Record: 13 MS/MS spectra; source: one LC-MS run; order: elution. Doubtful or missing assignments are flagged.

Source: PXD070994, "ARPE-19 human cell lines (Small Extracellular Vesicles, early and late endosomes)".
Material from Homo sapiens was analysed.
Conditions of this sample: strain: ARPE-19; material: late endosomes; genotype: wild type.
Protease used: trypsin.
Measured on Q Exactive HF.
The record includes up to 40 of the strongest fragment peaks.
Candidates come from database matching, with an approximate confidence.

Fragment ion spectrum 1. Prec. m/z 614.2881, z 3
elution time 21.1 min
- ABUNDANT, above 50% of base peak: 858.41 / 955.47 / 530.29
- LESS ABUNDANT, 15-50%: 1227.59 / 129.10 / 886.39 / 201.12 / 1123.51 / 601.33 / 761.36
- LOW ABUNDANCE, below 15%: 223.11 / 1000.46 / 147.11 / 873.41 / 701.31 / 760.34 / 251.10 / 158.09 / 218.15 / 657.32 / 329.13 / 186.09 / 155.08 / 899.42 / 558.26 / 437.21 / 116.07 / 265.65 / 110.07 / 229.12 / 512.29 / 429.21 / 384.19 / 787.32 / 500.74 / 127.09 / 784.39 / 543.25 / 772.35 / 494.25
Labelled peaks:
mz,ion
147.11,y1 +K
218.15,y2 +A
530.29,y6
265.65,y6++
601.33,y7 +A
761.36,y8 +C[Carbamidomethyl]
858.41,y9 +P
955.47,y10 +P
186.09,b2 +NA
429.21,b4 +KD
558.26,b5 +E
657.32,b6 +V
772.35,b7 +D
886.39,b9 +GG
129.10,y1-H2O
201.12,y2-NH3
158.09,a2
127.09,internal GP-CO
155.08,internal GP
229.12,internal EV
329.13,internal PC[Carbamidomethyl]A
384.19,internal PGGTA
Potential peptides:
1. NAKDEVDGGPPC[Carbamidomethyl]APGGTAK 99%
Modified residues: carbamidomethylation on C12
Intensity explained: 70%
Stretches of unproven order: N1-A2, K3-D4, P14-T17

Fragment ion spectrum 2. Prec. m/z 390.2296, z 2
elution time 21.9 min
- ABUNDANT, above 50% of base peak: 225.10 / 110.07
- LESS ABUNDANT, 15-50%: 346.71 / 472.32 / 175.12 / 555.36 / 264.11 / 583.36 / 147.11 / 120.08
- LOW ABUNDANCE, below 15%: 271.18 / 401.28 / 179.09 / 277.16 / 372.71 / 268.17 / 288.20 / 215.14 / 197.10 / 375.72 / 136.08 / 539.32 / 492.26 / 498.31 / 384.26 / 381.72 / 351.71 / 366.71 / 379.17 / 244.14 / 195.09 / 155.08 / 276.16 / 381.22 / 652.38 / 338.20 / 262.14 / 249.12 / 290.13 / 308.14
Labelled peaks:
mz,ion
175.12,y1 +R
288.20,y2 +L
401.28,y3 +L
472.32,y4 +A
555.36,y5 +T[Dehydrated]
346.71,y6++ +H
225.10,b2 +SH
308.14,b3 +T[Dehydrated]
379.17,b4 +A
492.26,b5 +L
271.18,y2-NH3
384.26,y3-NH3
338.20,y6-NH3++
290.13,b3-H2O
197.10,a2
381.22,precursor-H2O++
381.72,precursor-NH3++
155.08,internal T[Dehydrated]A
268.17,internal T[Dehydrated]AL
110.07,imm(H)
Potential peptides:
1. SHT[Dehydrated]ALLR 90%
Modified residues: dehydration on T3
Intensity explained: 70%
Stretches of unproven order: none

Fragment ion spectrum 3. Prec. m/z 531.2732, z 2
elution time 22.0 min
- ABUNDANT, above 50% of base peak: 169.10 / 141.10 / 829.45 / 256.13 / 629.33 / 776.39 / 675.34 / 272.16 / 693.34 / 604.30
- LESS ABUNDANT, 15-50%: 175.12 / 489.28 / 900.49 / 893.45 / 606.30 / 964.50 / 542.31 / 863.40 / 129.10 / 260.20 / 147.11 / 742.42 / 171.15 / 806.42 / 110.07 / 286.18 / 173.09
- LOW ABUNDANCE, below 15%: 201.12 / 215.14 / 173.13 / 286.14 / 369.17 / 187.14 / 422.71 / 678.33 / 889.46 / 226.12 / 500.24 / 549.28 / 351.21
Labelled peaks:
mz,ion
175.12,y1 +R
549.28,y5
606.30,y6 +G
693.34,y7 +S
806.42,y8 +L
893.45,y9 +S
169.10,b2 +PA
256.13,b3 +S
542.31,y6-CH4SO
629.33,y7-CH4SO
742.42,y8-CH4SO
829.45,y9-CH4SO
900.49,y10-CH4SO
141.10,a2
272.16,internal ASL
Potential peptides:
1. PASLSGGAM[Oxidation]VR 99%
Modified residues: oxidation on M9
Intensity explained: 57%
Stretches of unproven order: P1-A2, G7-V10

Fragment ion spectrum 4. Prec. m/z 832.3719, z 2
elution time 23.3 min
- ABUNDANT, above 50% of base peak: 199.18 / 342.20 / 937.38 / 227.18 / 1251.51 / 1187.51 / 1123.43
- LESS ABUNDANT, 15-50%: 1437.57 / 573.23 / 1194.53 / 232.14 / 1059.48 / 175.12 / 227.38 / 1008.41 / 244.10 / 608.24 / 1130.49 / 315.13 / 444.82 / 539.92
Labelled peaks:
mz,ion
175.12,y1 +R
232.14,y2 +G
937.38,y8
1008.41,y9 +A
1123.43,y10 +D
1251.51,y12 +GA
1437.57,y14 +DA
227.18,b2 +LL
342.20,b3 +D
199.18,a2
315.13,internal AQD
Potential peptides:
1. LLDAGADANAQDNM[Dioxidation]GR 70%

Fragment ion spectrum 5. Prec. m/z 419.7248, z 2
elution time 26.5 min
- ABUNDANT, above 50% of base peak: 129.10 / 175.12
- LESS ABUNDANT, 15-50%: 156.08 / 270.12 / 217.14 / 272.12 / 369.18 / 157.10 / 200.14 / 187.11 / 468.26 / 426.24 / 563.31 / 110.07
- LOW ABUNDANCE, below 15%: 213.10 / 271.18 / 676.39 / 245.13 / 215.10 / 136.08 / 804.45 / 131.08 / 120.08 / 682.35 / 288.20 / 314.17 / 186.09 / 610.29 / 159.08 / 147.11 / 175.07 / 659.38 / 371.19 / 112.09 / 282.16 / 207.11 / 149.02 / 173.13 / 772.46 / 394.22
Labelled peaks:
mz,ion
156.08,y1 +H
213.10,y2 +G
270.12,y3 +G
369.18,y4 +V
468.26,y5 +V
682.35,y7 +DV
157.10,b2 +GV
272.12,b3 +D
371.19,b4 +V
129.10,a2
187.11,internal VD-CO
215.10,internal VD
314.17,internal VDV
110.07,imm(H)
Potential peptides:
1. GVDVVVGGH 99%
Modified residues: none
Intensity explained: 52%
Stretches of unproven order: G1-V2

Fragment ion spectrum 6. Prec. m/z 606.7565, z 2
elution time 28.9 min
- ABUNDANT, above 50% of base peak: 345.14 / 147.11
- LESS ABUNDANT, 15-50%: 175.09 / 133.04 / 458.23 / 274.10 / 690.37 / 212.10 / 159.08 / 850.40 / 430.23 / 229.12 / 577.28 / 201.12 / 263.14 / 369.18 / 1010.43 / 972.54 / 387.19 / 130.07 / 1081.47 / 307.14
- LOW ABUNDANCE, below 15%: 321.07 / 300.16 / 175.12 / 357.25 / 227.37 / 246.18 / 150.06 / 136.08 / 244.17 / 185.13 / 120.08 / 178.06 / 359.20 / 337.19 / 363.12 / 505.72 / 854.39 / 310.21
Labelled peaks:
mz,ion
147.11,y1 +K
246.18,y2 +V
577.28,y5 +SDE
690.37,y6 +L
850.40,y7 +C[Carbamidomethyl]
1010.43,y8 +C[Carbamidomethyl]
505.72,y8++
1081.47,y9 +A
363.12,b3 +MAC[Carbamidomethyl]
175.09,a2
133.04,imm(C(cam))
Potential peptides:
1. MAC[Carbamidomethyl]C[Carbamidomethyl]LSDEVK 99%
Modified residues: carbamidomethylation on C3 and carbamidomethylation on C4
Intensity explained: 33%
Stretches of unproven order: S6-E8

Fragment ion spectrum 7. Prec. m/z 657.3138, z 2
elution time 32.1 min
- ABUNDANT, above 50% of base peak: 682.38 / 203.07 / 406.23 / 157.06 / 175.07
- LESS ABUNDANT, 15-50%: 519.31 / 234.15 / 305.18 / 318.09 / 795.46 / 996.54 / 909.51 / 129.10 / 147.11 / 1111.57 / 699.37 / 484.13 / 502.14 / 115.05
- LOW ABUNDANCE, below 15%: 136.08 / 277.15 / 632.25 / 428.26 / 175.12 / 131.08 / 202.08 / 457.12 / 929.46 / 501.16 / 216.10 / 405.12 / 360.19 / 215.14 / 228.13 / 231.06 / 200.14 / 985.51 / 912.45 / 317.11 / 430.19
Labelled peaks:
mz,ion
147.11,y1 +K
234.15,y2 +S
305.18,y3 +A
406.23,y4 +T
519.31,y5 +L
682.38,y6 +Y
795.46,y7 +L
909.51,y8 +N
996.54,y9 +S
1111.57,y10 +D
203.07,b2 +SD
318.09,b3 +D
405.12,b4 +S
632.25,b6 +NL
129.10,y1-H2O
501.16,b5-H2O
502.14,b5-NH3
175.07,a2
200.14,internal NL-CO
202.08,internal SN
215.14,internal LT
228.13,internal NL
231.06,internal DD
277.15,internal LY
317.11,internal DSN
430.19,internal DSNL
136.08,imm(Y)
Potential peptides:
1. SDDSNLYLTASK 99%
Modified residues: none
Intensity explained: 80%
Stretches of unproven order: S1-D2

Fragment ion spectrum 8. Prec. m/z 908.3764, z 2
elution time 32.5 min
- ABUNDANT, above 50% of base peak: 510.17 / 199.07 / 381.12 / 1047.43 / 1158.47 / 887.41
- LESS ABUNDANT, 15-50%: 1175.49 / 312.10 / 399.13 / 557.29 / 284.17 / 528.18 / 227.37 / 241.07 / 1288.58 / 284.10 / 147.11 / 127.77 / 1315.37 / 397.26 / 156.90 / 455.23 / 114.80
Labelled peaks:
mz,ion
147.11,y1 +K
284.17,y2 +H
397.26,y3 +I
557.29,y4 +C[Carbamidomethyl]
887.41,y8
1047.43,y9 +C[Carbamidomethyl]
1175.49,y10 +Q
1288.58,y11 +I
241.07,b2 +C[Pyro-carbamidomethyl]P
312.10,b3 +A
399.13,b4 +S
528.18,b5 +E
1158.47,y10-NH3
381.12,b4-H2O
510.17,b5-H2O
284.10,a3
Potential peptides:
1. C[Pyro-carbamidomethyl]PASEIQC[Carbamidomethyl]GSGEC[Carbamidomethyl]IHK 75%

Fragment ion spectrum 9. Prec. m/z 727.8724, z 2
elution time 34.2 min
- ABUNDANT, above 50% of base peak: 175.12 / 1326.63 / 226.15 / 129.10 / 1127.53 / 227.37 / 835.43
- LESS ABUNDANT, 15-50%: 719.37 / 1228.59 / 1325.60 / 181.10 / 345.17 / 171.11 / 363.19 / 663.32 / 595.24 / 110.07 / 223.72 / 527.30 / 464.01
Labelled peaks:
mz,ion
175.12,y1 +R
835.43,y7
1127.53,y9 +YE
1228.59,y10 +T
663.32,y11++ +P
226.15,b2 +KP
Potential peptides:
1. KPTYESYELPAR picked at isotope +1 90%
Modified residues: none
Intensity explained: 38%
Stretches of unproven order: Y4-E5, S6-A11

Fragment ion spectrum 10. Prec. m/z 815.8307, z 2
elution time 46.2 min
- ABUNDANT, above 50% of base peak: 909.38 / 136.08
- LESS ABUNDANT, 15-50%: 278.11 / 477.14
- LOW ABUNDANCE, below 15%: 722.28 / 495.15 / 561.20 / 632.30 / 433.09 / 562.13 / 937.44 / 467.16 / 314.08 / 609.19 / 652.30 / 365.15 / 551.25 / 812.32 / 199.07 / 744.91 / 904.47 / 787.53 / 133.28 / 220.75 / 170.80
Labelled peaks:
mz,ion
551.25,y5
652.30,y6 +T
812.32,y7 +C[Carbamidomethyl]
909.38,y8 +P
495.15,b4
609.19,b5 +N
722.28,b6 +I
314.08,b3-H2O
477.14,b4-H2O
467.16,a4
278.11,internal YN
365.15,internal SYN
561.20,internal PC[Carbamidomethyl]TSD
136.08,imm(Y)
Potential peptides:
1. C[Pyro-carbamidomethyl]TSYNIPC[Carbamidomethyl]TSDMAK 40%

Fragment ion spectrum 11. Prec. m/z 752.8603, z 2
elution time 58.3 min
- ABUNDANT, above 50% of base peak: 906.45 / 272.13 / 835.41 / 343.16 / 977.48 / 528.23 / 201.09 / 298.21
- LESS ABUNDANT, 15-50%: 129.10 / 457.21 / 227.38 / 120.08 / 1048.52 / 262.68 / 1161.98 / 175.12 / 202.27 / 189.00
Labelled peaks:
mz,ion
175.12,y1 +R
835.41,y8
906.45,y9 +A
977.48,y10 +A
1048.52,y11 +A
201.09,b2 +[Formyl]-TA
272.13,b3 +A
343.16,b4 +A
457.21,b5 +N
528.23,b6 +A
120.08,imm(F)
Potential peptides:
1. [Formyl]-TAAANAAAGAAENAFR 85%
Modified residues: formylation on the N-terminus
Intensity explained: 73%
Stretches of unproven order: T1-A2, G9-F15

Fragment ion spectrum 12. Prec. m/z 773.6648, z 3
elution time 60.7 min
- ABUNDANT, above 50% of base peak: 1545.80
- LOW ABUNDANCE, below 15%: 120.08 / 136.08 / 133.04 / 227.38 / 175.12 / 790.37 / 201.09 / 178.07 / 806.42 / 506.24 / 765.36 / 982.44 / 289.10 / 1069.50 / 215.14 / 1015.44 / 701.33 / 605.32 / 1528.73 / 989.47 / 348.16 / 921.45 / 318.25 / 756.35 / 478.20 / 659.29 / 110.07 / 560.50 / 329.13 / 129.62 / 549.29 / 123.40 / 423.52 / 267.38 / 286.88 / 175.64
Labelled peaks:
mz,ion
175.12,y1 +R
506.24,y4 +PM[Oxidation]S
605.32,y5 +V
1015.44,y17++
289.10,b2 +C[Carbamidomethyl]Q
989.47,y8-H2O
133.04,a1
110.07,imm(H)
Potential peptides:
1. C[Carbamidomethyl]QPNEHNC[Carbamidomethyl]LGTELC[Carbamidomethyl]VPM[Oxidation]SR picked at isotope +1 55%

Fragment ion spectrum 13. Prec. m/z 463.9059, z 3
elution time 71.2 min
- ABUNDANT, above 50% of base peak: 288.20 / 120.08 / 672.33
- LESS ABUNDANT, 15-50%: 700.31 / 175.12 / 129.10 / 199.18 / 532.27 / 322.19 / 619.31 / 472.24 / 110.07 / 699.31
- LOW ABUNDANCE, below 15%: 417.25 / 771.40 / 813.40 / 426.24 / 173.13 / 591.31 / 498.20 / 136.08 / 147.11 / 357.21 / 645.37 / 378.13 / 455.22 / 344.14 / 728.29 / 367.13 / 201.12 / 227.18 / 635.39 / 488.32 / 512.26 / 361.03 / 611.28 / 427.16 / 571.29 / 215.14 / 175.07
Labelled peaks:
mz,ion
175.12,y1 +R
288.20,y2 +I
672.33,y6
771.40,y7 +V
357.21,b3 +KLD
472.24,b4 +D
619.31,b5 +F
455.22,b4-NH3
591.31,a5
344.14,internal LDD
378.13,internal DDF
120.08,imm(F)
Potential peptides:
1. KLDDFVETGD[Dehydrated]IR 40%
2. KLDDFVET[Dehydrated]GDIR 30%
3. KLDDFVE[Dehydrated]TGDIR 20%
Positional isomers that this scan does not fully resolve.